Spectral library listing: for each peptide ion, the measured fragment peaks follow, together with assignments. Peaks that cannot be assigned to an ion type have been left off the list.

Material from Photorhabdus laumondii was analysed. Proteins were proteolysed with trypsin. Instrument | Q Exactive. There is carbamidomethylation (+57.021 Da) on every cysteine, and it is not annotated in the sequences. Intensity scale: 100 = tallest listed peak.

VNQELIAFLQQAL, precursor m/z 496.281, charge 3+
132.102   100 = y1
120.081   90 = Imm-F
584.304   58 = b5
471.220   42 = b4
242.150   38 = internal LQ
203.139   33 = y2
257.125   31 = internal QQ
485.235   31 = internal NQEL
768.427   24 = b7
372.153   22 = internal NQE
240.098   22 = internal QE-18
441.246   21 = y4-18
332.197   20 = internal IAF
243.109   19 = internal NQ
219.113   19 = internal AF
697.390   19 = b6
342.176   17 = b3
567.278   16 = b5-17
915.493   16 = b8
371.191   16 = internal QEL
370.209   15 = internal LQQ
313.187   15 = y3-18
460.256   14 = internal AFLQ
389.219   14 = internal FLQ
258.107   13 = internal QE
233.165   13 = internal FL-28
214.119   12 = b2
261.160   11 = internal FL
556.312   11 = a5
454.194   10 = b4-17
353.183   10 = internal QEL-18
191.118   10 = internal AF-28
200.103   10 = internal QA
Conf.: secure, 99%

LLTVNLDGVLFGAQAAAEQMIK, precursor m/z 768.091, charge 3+
790.414   100 = y7
861.451   88 = y8
719.377   58 = y6
1117.568   45 = y11
199.181   43 = a2
925.535   37 = b9
227.176   33 = b2
989.510   31 = y9
907.527   25 = b9-18
972.482   25 = y9-17
1038.628   25 = b10
648.339   24 = y5
1264.635   22 = y12
519.297   21 = y4
200.103   18 = internal AQ
205.097   18 = internal FG
257.124   15 = internal GAQ
1060.547   15 = y10
310.213   15 = b3-18
260.198   15 = y2
1020.616   14 = b10-18
328.223   14 = b3
391.239   14 = y3
404.193   14 = internal FGAQ
276.134   13 = internal FGA
486.254   12 = y9-18^2+
318.182   12 = internal LFG
1377.729   12 = y13
329.146   11 = internal AEQ
315.167   11 = internal TVN
Conf.: secure, 99%

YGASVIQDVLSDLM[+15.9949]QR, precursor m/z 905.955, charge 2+
1220.597   100 = y10
1333.682   87 = y11
878.442   75 = y7
765.357   75 = y6
1092.537   74 = y9
1269.682   55 = y11-64
1156.598   53 = y10-64
460.220   53 = b5-18
361.151   52 = b4-18
389.181   51 = internal LM[+15.9949]Q
450.236   42 = a5
221.092   42 = b2
1028.540   41 = b10-18
977.510   40 = y8
563.302   39 = y4
292.130   37 = b3
478.231   37 = b5
701.358   30 = b7-18
379.162   29 = b4
814.443   29 = y7-64
136.076   26 = Imm-Y
678.326   24 = y5
315.167   22 = internal GASV
1203.578   22 = y10-17
913.512   18 = y8-64
573.305   17 = b6-18
175.119   17 = y1
499.299   17 = y4-64
242.150   15 = internal IQ
428.252   15 = internal SVIQ
591.315   13 = b6
834.402   13 = b8
Conf.: secure, 99%